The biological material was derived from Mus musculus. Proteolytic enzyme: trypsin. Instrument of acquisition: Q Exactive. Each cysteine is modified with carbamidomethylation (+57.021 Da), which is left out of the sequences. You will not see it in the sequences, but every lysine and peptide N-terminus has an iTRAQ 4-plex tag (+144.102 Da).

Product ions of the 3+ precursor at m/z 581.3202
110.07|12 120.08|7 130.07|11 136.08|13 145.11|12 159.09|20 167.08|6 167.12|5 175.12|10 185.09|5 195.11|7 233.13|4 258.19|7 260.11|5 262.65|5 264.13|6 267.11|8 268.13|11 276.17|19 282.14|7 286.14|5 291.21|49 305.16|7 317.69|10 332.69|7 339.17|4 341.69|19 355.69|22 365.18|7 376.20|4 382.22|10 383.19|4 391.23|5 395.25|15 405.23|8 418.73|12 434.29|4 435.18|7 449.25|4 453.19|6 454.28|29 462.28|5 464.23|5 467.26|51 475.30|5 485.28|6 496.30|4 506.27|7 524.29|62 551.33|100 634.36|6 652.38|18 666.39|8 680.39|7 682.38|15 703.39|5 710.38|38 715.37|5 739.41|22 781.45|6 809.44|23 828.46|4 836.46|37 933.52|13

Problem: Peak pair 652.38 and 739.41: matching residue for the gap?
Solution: Peak-to-peak difference 87.03; matches serine (S), residue mass 87.03.

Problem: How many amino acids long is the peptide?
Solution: Residue count: 12.

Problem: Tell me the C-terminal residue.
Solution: Lysine (K)

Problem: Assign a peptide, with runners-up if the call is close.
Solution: IHEWVPPSTPYK
Confidence in the match: 99%

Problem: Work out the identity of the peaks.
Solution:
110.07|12[immonium H] 120.08|7[none] 130.07|11[none] 136.08|13[immonium Y] 145.11|12[tag ion] 159.09|20[immonium W] 167.08|6[internal PS-H2O] 167.12|5[internal PP-CO] 175.12|10[none] 185.09|5[internal PS] 195.11|7[internal PP] 233.13|4[none] 258.19|7[b1] 260.11|5[none] 262.65|5[b3^2] 264.13|6[internal PPS-H2O] 267.11|8[internal HE] 268.13|11[internal PST-H2O] 276.17|19[y3^2] 282.14|7[internal PPS] 286.14|5[internal PST] 291.21|49[y1] 305.16|7[none] 317.69|10[y4-H2O^2] 332.69|7[none] 339.17|4[none] 341.69|19[none] 355.69|22[b4^2] 365.18|7[none] 376.20|4[none] 382.22|10[none] 383.19|4[internal PPST] 391.23|5[none] 395.25|15[b2] 405.23|8[b5^2] 418.73|12[y6^2] 434.29|4[none] 435.18|7[internal HEW-H2O] 449.25|4[none] 453.19|6[internal HEW] 454.28|29[y2] 462.28|5[none] 464.23|5[none] 467.26|51[y7^2] 475.30|5[none] 485.28|6[none] 496.30|4[a3] 506.27|7[none] 524.29|62[b3] 551.33|100[y3] 634.36|6[y4-H2O] 652.38|18[y4] 666.39|8[none] 680.39|7[none] 682.38|15[a4] 703.39|5[none] 710.38|38[b4] 715.37|5[none] 739.41|22[y5] 781.45|6[a5] 809.44|23[b5] 828.46|4[none] 836.46|37[y6] 933.52|13[y7]

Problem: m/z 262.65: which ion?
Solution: At m/z 262.65: b3^2, corresponding to the first 3 residues (IHE), charge 2+.

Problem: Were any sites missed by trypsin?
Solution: None.

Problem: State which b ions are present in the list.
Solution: b1, b2, b3, b4 and b5.

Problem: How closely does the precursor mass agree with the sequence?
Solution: The calculated m/z is 581.3220, so the error is -3.2 ppm.